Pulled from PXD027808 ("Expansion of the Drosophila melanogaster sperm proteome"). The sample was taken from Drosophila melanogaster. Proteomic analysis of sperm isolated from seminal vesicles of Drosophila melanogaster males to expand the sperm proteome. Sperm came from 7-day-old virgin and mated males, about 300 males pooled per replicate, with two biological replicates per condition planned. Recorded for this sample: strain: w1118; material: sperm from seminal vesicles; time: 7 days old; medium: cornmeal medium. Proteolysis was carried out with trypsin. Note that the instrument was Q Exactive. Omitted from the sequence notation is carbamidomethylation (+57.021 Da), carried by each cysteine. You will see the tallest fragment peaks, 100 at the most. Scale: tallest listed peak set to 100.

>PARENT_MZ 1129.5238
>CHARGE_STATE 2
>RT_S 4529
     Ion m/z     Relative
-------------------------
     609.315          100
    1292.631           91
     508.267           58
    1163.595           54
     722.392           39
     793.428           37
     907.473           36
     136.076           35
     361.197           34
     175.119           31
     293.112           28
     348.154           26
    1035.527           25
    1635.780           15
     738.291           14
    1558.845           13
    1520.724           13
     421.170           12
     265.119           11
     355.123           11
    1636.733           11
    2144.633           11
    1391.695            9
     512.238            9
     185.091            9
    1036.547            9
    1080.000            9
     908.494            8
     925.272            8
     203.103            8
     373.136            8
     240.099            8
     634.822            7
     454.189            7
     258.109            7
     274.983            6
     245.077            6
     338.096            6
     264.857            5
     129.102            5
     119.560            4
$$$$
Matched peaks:
- 136.076: Y immonium
- 175.119: y1
- 185.091: b2-18
- 203.103: b2
- 240.099: int. EQ-18
- 245.077: int. DE
- 258.109: int. EQ
- 265.119: int. TY
- 293.112: int. YE
- 348.154: b3-18
- 355.123: int. EQD-18
- 361.197: y2
- 373.136: int. EQD
- 421.170: int. YEQ
- 508.267: y3
- 609.315: y4
- 722.392: y5
- 738.291: b6
- 793.428: y6
- 907.473: y7
- 1035.527: y8
- 1163.595: y9
- 1292.631: y10
- 1391.695: y11
- 1520.724: y12
- 1635.780: y13
Candidates, best first:
1. TTYEQDEVEQQNALTFWR	0.99
Modified residues: none | Chemical formula: C99H144N26O35 | Calculated mass: 2257.0287 Da | Precursor error: +1.9 ppm | Bond coverage: 14 of 17 | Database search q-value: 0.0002 | Precursor neutral mass: 2257.033 Da | Order not fixed by the main ion series: Y3-Q5